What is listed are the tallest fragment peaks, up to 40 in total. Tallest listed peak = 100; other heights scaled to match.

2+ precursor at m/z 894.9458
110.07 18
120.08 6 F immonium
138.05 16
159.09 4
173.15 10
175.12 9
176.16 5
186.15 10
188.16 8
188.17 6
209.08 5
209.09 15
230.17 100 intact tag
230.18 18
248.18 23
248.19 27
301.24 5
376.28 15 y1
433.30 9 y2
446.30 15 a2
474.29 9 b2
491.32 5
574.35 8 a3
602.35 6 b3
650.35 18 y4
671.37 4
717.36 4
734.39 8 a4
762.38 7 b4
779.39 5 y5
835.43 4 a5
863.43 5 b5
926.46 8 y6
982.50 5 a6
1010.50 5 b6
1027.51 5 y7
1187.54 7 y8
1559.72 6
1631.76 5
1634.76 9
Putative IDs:
- [TMT6plex]-PFQC[Carbamidomethyl]TFEGC[Carbamidomethyl]GK[TMT6plex]: 99%
Monoisotopic mass: 1787.8741 Da
Intensity explained: 54%
Backbone bonds with an ion: 8 of 10
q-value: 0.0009
Precursor neutral mass: 1787.877 Da
Stretches of unproven order: P1-F2, G8-C9

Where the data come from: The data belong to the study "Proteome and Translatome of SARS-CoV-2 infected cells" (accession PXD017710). Sample origin: Homo sapiens. Conditions of this sample: run type: fraction series; material: cells; fraction: 6. Peptides were produced with trypsin as the protease. Instrument: Q Exactive HF (fragmentation by HCD).